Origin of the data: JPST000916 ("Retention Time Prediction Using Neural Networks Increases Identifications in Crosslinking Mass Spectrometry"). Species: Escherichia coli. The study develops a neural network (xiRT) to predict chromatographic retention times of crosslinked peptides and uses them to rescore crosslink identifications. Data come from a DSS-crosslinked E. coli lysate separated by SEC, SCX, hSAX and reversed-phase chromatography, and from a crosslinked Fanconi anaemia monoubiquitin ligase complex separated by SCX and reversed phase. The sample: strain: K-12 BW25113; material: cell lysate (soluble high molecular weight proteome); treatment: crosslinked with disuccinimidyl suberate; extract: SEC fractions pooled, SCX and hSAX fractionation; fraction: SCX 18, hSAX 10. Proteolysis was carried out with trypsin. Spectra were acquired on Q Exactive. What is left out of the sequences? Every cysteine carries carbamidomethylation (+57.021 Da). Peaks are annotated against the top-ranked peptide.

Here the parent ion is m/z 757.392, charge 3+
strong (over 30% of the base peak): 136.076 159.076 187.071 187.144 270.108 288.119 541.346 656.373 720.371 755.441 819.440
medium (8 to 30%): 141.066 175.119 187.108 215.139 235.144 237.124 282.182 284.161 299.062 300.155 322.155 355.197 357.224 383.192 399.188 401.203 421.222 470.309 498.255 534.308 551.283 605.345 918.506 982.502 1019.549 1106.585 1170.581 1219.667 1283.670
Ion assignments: 136.076 -> immonium Y, 159.076 -> a2, 175.119 -> y1, 187.071 -> b2, 187.108 -> SV internal, 187.144 -> TL-CO internal, 215.139 -> TL internal, 270.108 -> b3-H2O, 288.119 -> b3, 300.155 -> LAD internal, 322.155 -> y2, 357.224 -> y3-CH4SO, 383.192 -> b4-H2O, 401.203 -> b4, 421.222 -> y3, 470.309 -> y4-CH4SO, 534.308 -> y4, 541.346 -> y5-CH4SO, 605.345 -> y5, 656.373 -> y6-CH4SO, 720.371 -> y6, 755.441 -> y7-CH4SO, 819.440 -> y7, 918.506 -> y8-CH4SO, 982.502 -> y8, 1019.549 -> y9-CH4SO, 1106.585 -> y10-CH4SO, 1170.581 -> y10, 1219.667 -> y11-CH4SO, 1283.670 -> y11
Top candidate: GETLADTISVISTYVDAIVM(+15.99)R (prob. 0.99)
Formula: C98H164N24O35S | Monoisotopic mass: 2269.1512 Da | Intensity explained: 88% | Protein match: Aspartate carbamoyltransferase catalytic subunit (pyrB, P0A788) | Protein positions: 86-106 | Species: Escherichia coli